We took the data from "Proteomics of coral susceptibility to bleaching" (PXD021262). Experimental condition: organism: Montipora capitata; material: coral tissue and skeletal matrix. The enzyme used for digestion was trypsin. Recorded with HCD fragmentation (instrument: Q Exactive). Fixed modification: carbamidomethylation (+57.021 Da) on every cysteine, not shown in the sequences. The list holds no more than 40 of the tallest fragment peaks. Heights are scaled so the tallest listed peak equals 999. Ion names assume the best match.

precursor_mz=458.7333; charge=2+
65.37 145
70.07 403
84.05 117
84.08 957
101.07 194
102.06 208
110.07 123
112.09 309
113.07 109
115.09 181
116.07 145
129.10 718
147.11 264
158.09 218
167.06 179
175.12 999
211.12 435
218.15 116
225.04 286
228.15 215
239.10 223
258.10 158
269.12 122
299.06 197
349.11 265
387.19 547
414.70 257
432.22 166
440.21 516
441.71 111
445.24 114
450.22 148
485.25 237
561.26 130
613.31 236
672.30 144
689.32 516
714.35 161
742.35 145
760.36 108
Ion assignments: 175.12 is y1, 432.22 is y3, 561.26 is y4, 689.32 is y5, 228.15 is b2, 485.25 is b4, 613.31 is b5, 742.35 is b6, 158.09 is y1-NH3, 672.30 is y5-NH3, 414.70 is y6-NH3²⁺, 211.12 is b2-NH3, 714.35 is a6, 450.22 is parent-NH3²⁺, 84.05 is imm. E-H2O, 101.07 is imm. Q, 102.06 is imm. E, 112.09 is imm. R-NH3
Hits: {"ARQEQER": 0.75, "ARQQEER": 0.20}
Different peptides fit this precursor.